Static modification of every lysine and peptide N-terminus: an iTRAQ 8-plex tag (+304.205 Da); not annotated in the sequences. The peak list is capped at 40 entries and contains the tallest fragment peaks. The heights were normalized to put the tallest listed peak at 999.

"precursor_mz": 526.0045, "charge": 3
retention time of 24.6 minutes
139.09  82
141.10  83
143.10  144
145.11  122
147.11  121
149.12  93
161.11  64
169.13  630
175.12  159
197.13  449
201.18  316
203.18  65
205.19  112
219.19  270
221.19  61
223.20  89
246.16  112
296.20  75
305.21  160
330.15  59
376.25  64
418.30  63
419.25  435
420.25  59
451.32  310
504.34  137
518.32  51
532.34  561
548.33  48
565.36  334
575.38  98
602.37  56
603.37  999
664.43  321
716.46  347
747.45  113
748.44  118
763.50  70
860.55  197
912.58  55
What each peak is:
mz,ion
603.37,b(3)+
169.13,internal-PV-CO
532.34,b(2)+
197.13,internal-PV
419.25,b(1)+
716.46,b(4)+
565.36,y(2)+
664.43,y(3)+
451.32,y(1)+
860.55,y(5)+
305.21,cleaved tag
504.34,a(2)+
575.38,a(3)+
296.20,internal-PVV
763.50,y(4)+
912.58,b(6)+
548.33,y(2)-NH3+
What it could be:
* NLAIPVVNK (confidence 99%)
Formula: C58[13C]14H126N18[15N]2O18
Calculated monoisotopic mass: 1574.9969 Da
Intensity explained: 68%
Bond coverage: 8 of 8
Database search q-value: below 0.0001
Measured neutral mass: 1574.992 Da

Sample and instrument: Origin (species): Acanthochromis polyacanthus. Experimental condition: material: whole brain; time: juvenile, 5 weeks old; extract: protein, tryptic peptides, SCX fractionated; mixed channels: control and elevated CO2 (short-term, long-term, inter-generational) for sensitive and tolerant parental phenotypes. The protein sample was treated with trypsin for digestion. Tandem mass spectra were obtained on Q Exactive HF.